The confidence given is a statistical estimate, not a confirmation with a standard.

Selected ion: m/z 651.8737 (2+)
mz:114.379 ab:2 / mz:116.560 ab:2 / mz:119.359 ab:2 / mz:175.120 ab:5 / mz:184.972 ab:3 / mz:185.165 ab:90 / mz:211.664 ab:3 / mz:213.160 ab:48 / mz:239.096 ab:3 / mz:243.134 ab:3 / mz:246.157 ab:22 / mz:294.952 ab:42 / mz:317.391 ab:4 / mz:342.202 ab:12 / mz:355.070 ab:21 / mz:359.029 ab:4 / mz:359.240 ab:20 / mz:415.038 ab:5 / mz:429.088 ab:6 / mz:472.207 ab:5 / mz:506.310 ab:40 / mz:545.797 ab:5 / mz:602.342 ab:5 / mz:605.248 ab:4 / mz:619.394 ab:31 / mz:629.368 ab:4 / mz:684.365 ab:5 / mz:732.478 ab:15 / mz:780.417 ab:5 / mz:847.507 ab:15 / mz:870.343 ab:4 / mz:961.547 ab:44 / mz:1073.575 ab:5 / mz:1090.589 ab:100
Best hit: VIENDLLFIAR - 99%
Modified residues: none
Chemical formula: C60H99N15O17
Mass error: -1.1 ppm
Bond coverage: 10 of 10
Source protein: Conserved oligomeric Golgi complex subunit 5 (COG5, Q9UP83)
Species: Homo sapiens
Measured neutral mass: 1301.733 Da
Order not fixed by the main ion series: none
Ion assignments: [(1090.589, "y9"), (185.165, "a2"), (213.160, "b2"), (961.547, "y8"), (506.310, "y4"), (619.394, "y5"), (246.157, "y2"), (359.240, "y3"), (732.478, "y6"), (847.507, "y7"), (342.202, "b3"), (684.365, "b6"), (1073.575, "y9-NH3"), (602.342, "y10++"), (780.417, "b7-NH3"), (545.797, "y9++"), (472.207, "int(IEND)"), (175.120, "y1"), (243.134, "int(IE)")]

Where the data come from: The specimen is from Homo sapiens. Precursor fragmentation: HCD.